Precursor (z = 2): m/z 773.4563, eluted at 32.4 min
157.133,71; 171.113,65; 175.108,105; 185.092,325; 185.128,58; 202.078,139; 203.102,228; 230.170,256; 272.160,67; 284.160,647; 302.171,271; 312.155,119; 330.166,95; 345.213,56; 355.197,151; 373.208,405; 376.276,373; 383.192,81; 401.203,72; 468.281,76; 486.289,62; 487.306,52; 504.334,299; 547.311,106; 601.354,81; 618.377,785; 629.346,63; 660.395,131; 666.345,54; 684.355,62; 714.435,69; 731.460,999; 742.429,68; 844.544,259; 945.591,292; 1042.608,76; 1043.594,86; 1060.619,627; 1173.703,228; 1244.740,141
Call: TTVAIDTIINQK[TMT6plex]
How sure: confident, 99%
Modifications: a TMT 6/10/11-plex tag on K12 | Elemental formula: C65[13C]4H121N16[15N]O22 | Monoisotopic mass: 1544.8977 Da | Precursor error: +0.2 ppm | Explained intensity: 92% | Cleavages seen: 10 of 11 | Residues whose order the peaks leave open: none
Annotated peaks: int. AI-28 at 157.133 | int. VA at 171.113 | a2 at 175.108 | b2-18 at 185.092 | int. AI at 185.128 | b2 at 203.102 | whole tag at 230.170 | int. TVA at 272.160 | b3-18 at 284.160 | b3 at 302.171 | int. IDT-18 at 312.155 | int. IDT at 330.166 | a4 at 345.213 | b4-18 at 355.197 | b4 at 373.208 | y1 at 376.276 | int. AIDT at 401.203 | b5-18 at 468.281 | b5 at 486.289 | y2-17 at 487.306 | y2 at 504.334 | y3-17 at 601.354 | y3 at 618.377 | b7-18 at 684.355 | y4-17 at 714.435 | y4 at 731.460 | y5 at 844.544 | y6 at 945.591 | y7-18 at 1042.608 | y7-17 at 1043.594 | y7 at 1060.619 | y8 at 1173.703 | y9 at 1244.740

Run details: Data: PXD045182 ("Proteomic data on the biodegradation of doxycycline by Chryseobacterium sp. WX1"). Taxon: Chryseobacterium sp. P567. Conditions of this sample: strain: WX1; material: cells; time: 24 h; medium: doxycycline degradation medium. The protease here was trypsin. Spectra from Orbitrap Exploris 480, fragmentation method HCD.